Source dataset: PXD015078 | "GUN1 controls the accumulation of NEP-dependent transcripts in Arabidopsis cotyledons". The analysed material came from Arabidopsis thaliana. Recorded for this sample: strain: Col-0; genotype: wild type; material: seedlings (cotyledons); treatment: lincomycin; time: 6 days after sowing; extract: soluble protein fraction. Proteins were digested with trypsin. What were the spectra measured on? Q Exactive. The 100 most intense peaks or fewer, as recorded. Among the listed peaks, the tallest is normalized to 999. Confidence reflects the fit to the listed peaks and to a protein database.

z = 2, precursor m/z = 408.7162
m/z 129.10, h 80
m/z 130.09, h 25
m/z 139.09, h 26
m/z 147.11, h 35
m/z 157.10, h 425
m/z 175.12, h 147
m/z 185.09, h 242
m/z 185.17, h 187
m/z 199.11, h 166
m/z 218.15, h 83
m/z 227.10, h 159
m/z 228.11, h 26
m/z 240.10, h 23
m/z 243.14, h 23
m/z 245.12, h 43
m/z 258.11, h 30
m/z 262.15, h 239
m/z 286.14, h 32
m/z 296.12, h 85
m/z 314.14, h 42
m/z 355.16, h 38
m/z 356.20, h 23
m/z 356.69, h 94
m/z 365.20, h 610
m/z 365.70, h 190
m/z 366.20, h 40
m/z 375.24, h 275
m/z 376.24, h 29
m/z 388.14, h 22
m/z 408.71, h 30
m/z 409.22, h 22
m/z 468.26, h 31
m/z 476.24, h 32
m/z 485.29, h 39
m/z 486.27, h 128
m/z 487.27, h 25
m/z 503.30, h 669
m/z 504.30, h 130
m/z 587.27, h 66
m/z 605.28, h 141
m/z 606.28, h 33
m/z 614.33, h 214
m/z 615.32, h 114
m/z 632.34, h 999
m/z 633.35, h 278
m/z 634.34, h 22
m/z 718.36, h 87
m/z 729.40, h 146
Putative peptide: SPEQISR
Conf.: 99%
Alternative assignments: none
Modifications: none; Mass error: +5.0 ppm; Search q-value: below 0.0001; Precursor neutral mass: 815.418 Da
Labelled peaks: 157.10 = a2 | 175.12 = y1 | 185.09 = b2 | 199.11 = internal-PE-28 | 227.10 = internal-PE | 228.11 = internal-PE isotope | 240.10 = internal-EQ-18 | 245.12 = y2-17 | 258.11 = internal-EQ | 262.15 = y2 | 286.14 = a3 | 296.12 = b3-18 | 314.14 = b3 | 355.16 = internal-PEQ | 356.20 = y6-18^2 | 356.69 = y6-17^2 | 365.20 = y6^2 | 365.70 = y6^2 isotope | 366.20 = y6^2 2nd isotope | 375.24 = y3 | 376.24 = y3 isotope | 408.71 = precursor^2 | 409.22 = precursor^2 isotope | 485.29 = y4-18 | 486.27 = y4-17 | 503.30 = y4 | 504.30 = y4 isotope | 614.33 = y5-18 | 615.32 = y5-17 | 632.34 = y5 | 633.35 = y5 isotope | 634.34 = y5 2nd isotope | 729.40 = y6